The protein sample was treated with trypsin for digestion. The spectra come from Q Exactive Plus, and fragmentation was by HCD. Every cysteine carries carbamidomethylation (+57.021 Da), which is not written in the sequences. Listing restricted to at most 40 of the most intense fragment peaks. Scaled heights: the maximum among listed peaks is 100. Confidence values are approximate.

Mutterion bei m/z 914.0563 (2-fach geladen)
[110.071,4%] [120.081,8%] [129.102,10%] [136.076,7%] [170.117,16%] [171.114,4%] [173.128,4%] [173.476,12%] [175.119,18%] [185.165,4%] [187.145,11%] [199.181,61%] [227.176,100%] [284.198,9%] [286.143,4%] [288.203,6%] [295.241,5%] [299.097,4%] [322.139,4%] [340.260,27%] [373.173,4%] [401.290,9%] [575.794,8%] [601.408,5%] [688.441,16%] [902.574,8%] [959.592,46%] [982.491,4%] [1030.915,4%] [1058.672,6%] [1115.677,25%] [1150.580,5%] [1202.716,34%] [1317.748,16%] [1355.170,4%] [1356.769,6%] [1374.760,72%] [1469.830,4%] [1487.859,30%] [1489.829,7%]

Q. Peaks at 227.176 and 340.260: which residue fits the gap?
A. The gap is 113.084, which matches leucine or isoleucine (L/I), residue mass 113.084.

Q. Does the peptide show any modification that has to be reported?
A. Yes, specifically hydroxyisobutyrylation on K11.

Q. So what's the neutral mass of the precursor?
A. 1826.098 Da, from (m/z − 1.00728) × 2.

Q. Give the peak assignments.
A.
* 175.12 = y1 +R
* 288.20 = y2 +L
* 401.29 = y3 +L
* 601.41 = y5 +SL
* 688.44 = y6 +S
* 902.57 = y7 +K[hydroxyisobutyryl]
* 959.59 = y8 +G
* 1058.67 = y9 +V
* 1115.68 = y10 +G
* 1202.72 = y11 +S
* 1317.75 = y12 +D
* 1374.76 = y13 +G
* 1487.86 = y14 +I
* 227.18 = b2 +LL
* 340.26 = b3 +I
* 1356.77 = y13-H2O
* 1469.83 = y14-H2O
* 199.18 = a2
* 171.11 = int IG
* 284.20 = int IIG
* 286.14 = int IGD
* 373.17 = int IGDS

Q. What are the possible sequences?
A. LLIIGDSGVGK[hydroxyisobutyryl]SSLLLR, 0.90

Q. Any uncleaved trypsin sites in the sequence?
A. No, none.